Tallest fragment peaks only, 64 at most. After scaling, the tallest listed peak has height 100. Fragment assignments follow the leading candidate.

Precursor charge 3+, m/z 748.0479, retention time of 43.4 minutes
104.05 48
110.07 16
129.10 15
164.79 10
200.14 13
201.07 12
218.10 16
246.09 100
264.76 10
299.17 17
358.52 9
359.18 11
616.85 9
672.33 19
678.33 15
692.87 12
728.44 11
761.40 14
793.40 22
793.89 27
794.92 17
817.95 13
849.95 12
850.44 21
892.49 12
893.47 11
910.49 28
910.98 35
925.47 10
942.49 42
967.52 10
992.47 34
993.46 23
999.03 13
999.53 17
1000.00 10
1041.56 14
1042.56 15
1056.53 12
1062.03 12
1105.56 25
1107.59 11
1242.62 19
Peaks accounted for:
ion	m/z
M immonium	104.05
H immonium	110.07
a2	218.10
b2	246.09
internal-IGQ	299.17
b3	359.18
y12^2	672.33
y6	678.33
y14-CH4SO^2	761.40
y14^2	793.40
y15^2	849.95
y17-CH4SO^2	910.49
y17-CH4SO^2 iso1	910.98
y17^2	942.49
y9	992.47
y18^2	999.03
y18^2 iso1	999.53
y10-CH4SO	1041.56
y10-CH4SO iso1	1042.56
y10	1105.56
y11	1242.62
Peptide: MNIGQILETHLGWAGM[Oxidation]ELGR (90%)
PTMs: oxidation on M16; Formula: C97H156N28O29S2; Theoretical neutral mass: 2241.1034 Da; Precursor mass error: +8.2 ppm; Share of listed intensity explained: 65%; Protein match: DNA-directed RNA polymerase subunit beta (rpoB, A0A4P6HLU9); Neutral mass: 2241.122 Da; Order not fixed by the main ion series: M1-N2, G4-Q5, L7-E8, G12-A14, G15-R20

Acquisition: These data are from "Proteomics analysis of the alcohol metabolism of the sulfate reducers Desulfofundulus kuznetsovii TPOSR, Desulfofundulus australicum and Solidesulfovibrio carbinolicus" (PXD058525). Experimental condition: material: cells; genotype: wild type; treatment: electron donor: ethanol; dose: 20 mM; medium: sulfate basal medium with cobalt and vitamin B12; time: mid-exponential phase. The protease used was trypsin. Acquired on Orbitrap Exploris 480 with HCD.